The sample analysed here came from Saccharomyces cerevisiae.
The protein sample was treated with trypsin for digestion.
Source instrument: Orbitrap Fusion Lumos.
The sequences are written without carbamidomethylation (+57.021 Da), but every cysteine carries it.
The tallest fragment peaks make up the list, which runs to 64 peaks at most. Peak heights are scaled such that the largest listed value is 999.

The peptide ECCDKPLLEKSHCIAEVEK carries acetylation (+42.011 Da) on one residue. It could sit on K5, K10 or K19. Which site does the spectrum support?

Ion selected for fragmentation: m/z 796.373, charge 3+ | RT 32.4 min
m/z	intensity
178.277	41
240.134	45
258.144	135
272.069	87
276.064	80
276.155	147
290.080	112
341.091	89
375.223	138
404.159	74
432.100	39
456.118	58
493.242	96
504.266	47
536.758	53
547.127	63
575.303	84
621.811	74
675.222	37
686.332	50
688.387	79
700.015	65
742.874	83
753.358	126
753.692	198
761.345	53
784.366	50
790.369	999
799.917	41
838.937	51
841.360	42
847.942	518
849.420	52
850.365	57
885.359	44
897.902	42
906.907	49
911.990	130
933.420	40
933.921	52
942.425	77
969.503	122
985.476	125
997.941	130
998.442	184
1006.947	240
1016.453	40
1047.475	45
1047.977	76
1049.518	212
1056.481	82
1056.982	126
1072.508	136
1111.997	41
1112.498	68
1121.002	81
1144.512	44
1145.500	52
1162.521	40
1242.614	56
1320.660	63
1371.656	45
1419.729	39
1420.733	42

Supporting ion data: y10²⁺ at 621.811, y12²⁺ at 742.874 and y14²⁺ at 847.942. Fit: K10, not K5. K10 fits y2 at 276.155, y3 at 375.223 and b16²⁺ at 1006.947; the alternative, K19, fails to. The modification is located at K10, i.e. ECCDKPLLEK(ac)SHCIAEVEK.

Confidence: 90%
Ion assignments: 276.155 (y2); 375.223 (y3); 504.266 (y4); 575.303 (y5); 688.387 (y6); 985.476 (y8); 493.242 (y8²⁺); 1072.508 (y9); 536.758 (y9²⁺); 1242.614 (y10); 621.811 (y10²⁺); 1371.656 (y11); 686.332 (y11²⁺); 742.874 (y12²⁺); 847.942 (y14²⁺); 911.990 (y15²⁺); 969.503 (y16²⁺); 1049.518 (y17²⁺); 700.015 (y17³⁺); 753.358 (y18³⁺); 290.080 (b2); 1016.453 (b8); 1145.500 (b9); 850.365 (b13²⁺); 906.907 (b14²⁺); 942.425 (b15²⁺); 1006.947 (b16²⁺); 1056.481 (b17²⁺); 1121.002 (b18²⁺); 258.144 (y2-H2O); 838.937 (y14-H2O²⁺); 272.069 (b2-H2O); 432.100 (b3-H2O); 547.127 (b4-H2O); 675.222 (b5-H2O); 885.359 (b7-H2O); 998.442 (b8-H2O); 761.345 (b12-H2O²⁺); 841.360 (b13-H2O²⁺); 897.902 (b14-H2O²⁺); 933.420 (b15-H2O²⁺); 933.921 (b15-NH3²⁺); 997.941 (b16-H2O²⁺); 1047.475 (b17-H2O²⁺); 1047.977 (b17-NH3²⁺); 1111.997 (b18-H2O²⁺); 1112.498 (b18-NH3²⁺); 790.369 (precursor-H2O³⁺); 276.064 (int CD); 404.159 (int CDK); 753.692 (y18³⁺ iso1); 1056.982 (b17²⁺ iso1)